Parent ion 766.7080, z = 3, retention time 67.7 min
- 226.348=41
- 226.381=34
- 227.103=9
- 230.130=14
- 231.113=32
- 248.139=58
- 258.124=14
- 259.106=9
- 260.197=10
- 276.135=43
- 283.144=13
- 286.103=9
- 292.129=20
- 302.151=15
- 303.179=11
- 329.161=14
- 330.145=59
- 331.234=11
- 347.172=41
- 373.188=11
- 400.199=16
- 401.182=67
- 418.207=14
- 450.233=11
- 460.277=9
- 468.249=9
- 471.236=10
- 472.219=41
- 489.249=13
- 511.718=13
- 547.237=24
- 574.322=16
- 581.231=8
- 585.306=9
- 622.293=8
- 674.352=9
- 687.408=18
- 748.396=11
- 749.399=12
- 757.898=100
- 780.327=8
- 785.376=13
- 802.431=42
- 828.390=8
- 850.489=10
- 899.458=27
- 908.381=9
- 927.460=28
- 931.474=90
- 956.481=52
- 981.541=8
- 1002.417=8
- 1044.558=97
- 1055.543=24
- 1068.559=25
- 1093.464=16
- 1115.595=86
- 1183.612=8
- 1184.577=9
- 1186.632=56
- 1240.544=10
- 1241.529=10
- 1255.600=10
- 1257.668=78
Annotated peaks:
| m/z | ion |
|---|---|
| 956.481 | y8 |
| 899.458 | y7 |
| 1055.543 | y9 |
| 329.161 | y5-NH3++ |
| 785.376 | y6-NH3 |
| 450.233 | y7++ |
| 674.352 | y5 |
| 1002.417 | b9 |
| 1183.612 | y10 |
Candidate: LSMDTPMPELQVGPQEQELR - 90%
Modified residues: none
Molecular formula: C97H160N26O34S2
Theoretical neutral mass: 2297.1032 Da
Matched intensity: 10%
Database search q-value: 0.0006
Measured neutral mass: 2297.102 Da
Residues whose order the peaks leave open: L1-E9, P14-Q15, E16-R20
Another precursor seems to contribute: QFAAALEDLNEAIK (2+), giving y2 260.197, b2 276.135, y3 331.234, b3 347.172, b4 418.207, y4 460.277, b5 489.249, y5 574.322, y6 687.408, y7 802.431, y8 931.474, y9 1044.558, y10 1115.595, y11 1186.632, y12 1257.668

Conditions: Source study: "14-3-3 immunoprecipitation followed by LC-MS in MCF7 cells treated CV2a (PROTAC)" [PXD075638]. Sample organism: Homo sapiens. Recorded for this sample: strain: MCF7; material: cells; extract: pan-14-3-3 immunoprecipitation. Digest: trypsin. Fragmentation: HCD; instrument: Orbitrap Exploris 480.